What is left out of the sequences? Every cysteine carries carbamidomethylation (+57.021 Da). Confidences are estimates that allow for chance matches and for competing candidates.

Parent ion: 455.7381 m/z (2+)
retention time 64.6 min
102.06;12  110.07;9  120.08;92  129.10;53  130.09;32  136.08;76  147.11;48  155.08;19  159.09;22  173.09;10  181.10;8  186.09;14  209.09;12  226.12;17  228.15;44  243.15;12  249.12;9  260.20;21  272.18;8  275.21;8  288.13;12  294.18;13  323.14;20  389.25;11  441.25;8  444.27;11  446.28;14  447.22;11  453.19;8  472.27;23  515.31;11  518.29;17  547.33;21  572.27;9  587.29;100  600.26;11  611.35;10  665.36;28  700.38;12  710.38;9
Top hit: EAYTWLK
Conf.: 99%
PTMs: none
Formula: C44H63N9O12
Monoisotopic mass: 909.4596 Da
Explained intensity: 37%
Protein match: Dolichyl-diphosphooligosaccharide--protein glycosyltransferase subunit STT3A (101737095, A0A8R2AGQ2)
Residues: 512-518
Species: Bombyx mori
Measured neutral mass: 909.462 Da
Fragment annotation: 136.08 is Y immonium, 129.10 is y1-18, 147.11 is y1, 130.09 is y1-17, 159.09 is W immonium, 260.20 is y2, 547.33 is y4, 446.28 is y3, 102.06 is a1, 447.22 is precursor-17^2+, 173.09 is a2, 710.38 is y5
Likely co-fragmented peptide: RAPFDLFENKK, 3+, precursor 455.58. Ions: 228.15 is b2, 275.21 is y2, 389.25 is y3, 472.27 is b4, 518.29 is y4, 587.29 is b5, 665.36 is y5, 700.38 is b6

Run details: The material is from Bombyx mori. Sample details: material: whole animal; time: pupa, day 3 post-pupation; stage: pupa. Digested with trypsin. Spectra from Orbitrap Exploris 480, fragmentation method HCD.